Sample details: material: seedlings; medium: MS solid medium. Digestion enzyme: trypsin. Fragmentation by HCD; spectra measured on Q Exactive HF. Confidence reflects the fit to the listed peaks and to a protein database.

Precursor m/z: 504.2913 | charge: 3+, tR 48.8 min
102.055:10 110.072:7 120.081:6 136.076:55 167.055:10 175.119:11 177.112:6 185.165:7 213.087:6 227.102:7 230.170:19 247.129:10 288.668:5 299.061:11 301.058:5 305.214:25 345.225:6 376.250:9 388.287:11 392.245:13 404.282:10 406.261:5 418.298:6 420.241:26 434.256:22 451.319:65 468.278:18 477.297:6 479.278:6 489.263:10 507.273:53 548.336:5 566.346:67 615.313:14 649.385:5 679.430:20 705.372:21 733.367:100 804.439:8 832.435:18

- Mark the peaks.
  102.055 = imm. E; 227.102 = int PE; 305.214 = intact tag; 392.245 = a1; 420.241 = b1; 451.319 = y1; 479.278 = a2; 489.263 = b2-H2O; 507.273 = b2; 548.336 = y2-H2O; 566.346 = y2; 679.430 = y3; 705.372 = a4; 733.367 = b4; 804.439 = a5; 832.435 = b5

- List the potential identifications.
  (+304.21)-DSPEVLDK(+304.21) - very high

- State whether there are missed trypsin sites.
  Zero.

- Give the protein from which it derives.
  Probable pectin methyltransferase QUA3 (QUA3, Q93W95), residues 551 to 558; number of other genes with the same peptide: 1.

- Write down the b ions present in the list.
  b1, b2, b4 and b5.

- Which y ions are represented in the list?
  y1, y2 and y3.